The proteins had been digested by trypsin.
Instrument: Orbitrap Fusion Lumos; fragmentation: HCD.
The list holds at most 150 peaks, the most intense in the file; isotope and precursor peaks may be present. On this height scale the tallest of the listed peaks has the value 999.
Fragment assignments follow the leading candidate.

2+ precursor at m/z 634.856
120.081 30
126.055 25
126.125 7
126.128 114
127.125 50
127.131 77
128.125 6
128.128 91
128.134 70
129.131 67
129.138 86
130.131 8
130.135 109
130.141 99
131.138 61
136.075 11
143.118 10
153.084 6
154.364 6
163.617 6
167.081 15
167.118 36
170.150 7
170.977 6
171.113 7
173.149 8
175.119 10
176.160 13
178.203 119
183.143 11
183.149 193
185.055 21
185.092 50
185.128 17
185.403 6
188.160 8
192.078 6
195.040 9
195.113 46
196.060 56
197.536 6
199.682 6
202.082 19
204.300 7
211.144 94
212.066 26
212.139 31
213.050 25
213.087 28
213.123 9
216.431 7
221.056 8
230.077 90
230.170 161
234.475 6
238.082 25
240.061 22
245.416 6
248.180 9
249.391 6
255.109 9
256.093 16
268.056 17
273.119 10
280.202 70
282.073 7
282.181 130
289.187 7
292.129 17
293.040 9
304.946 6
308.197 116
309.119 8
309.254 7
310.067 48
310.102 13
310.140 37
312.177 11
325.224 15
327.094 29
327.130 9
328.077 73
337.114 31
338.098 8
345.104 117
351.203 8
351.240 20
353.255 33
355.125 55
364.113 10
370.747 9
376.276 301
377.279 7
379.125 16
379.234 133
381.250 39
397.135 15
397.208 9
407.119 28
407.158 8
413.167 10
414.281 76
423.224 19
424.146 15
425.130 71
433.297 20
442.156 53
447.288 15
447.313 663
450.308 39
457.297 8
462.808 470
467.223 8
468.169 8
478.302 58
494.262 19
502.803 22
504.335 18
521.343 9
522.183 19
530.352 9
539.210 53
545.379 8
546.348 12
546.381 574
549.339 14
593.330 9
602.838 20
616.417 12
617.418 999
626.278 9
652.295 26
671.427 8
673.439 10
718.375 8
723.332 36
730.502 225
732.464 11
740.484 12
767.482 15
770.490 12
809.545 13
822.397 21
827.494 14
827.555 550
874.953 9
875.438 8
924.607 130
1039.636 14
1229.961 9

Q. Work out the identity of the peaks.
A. reporter = 126.125; reporter = 126.128; reporter = 127.125; reporter = 127.131; reporter = 128.125; reporter = 128.128; reporter = 128.134; reporter = 129.131; reporter = 129.138; reporter = 130.131; reporter = 130.135; reporter = 130.141; reporter = 131.138; int AV-CO = 143.118; int PP-CO = 167.118; int AV = 171.113; int PI-CO = 183.149; int DP-CO = 185.092; int IA = 185.128; int PP = 195.113; a2 = 202.082; int PI = 211.144; b2-H2O = 212.066; b2-NH3 = 213.050; int DP = 213.087; b2 = 230.077; tag ion = 230.170; int PIA = 282.181; int PPI = 308.197; int DPP = 310.140; b3-H2O = 327.094; int NDP = 327.130; b3-NH3 = 328.077; b3 = 345.104; y1 = 376.276; y1 isotope = 377.279; int PPIA = 379.234; int PIAV = 381.250; y6 2+ = 414.281; int DPPI = 423.224; b4-H2O = 424.146; b4-NH3 = 425.130; b4 = 442.156; y2 = 447.313; y7 2+ = 462.808; int PPIAV = 478.302; b5-NH3 = 522.183; b5 = 539.210; y3 = 546.381; int PPIAVA = 549.339; y4 = 617.418; b6 = 652.295; b7 = 723.332; y5 = 730.502; b8 = 822.397; y6 = 827.555; y7 = 924.607; y8 = 1039.636

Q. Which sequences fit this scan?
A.
1) DNDPPIAVAK(tmt): firm, 99%

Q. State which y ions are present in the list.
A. y1, y2, y3, y4, y5, y6, y7 and y8.

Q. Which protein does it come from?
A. Protein disulfide-isomerase A4 (Pdia4, P08003), residues 103 to 112.

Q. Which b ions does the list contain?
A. b2, b3, b4, b5, b6, b7 and b8.

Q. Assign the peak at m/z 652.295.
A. Ion: b6. m/z: 652.295. Corresponds to the first 6 residues (DNDPPI), charge 1+.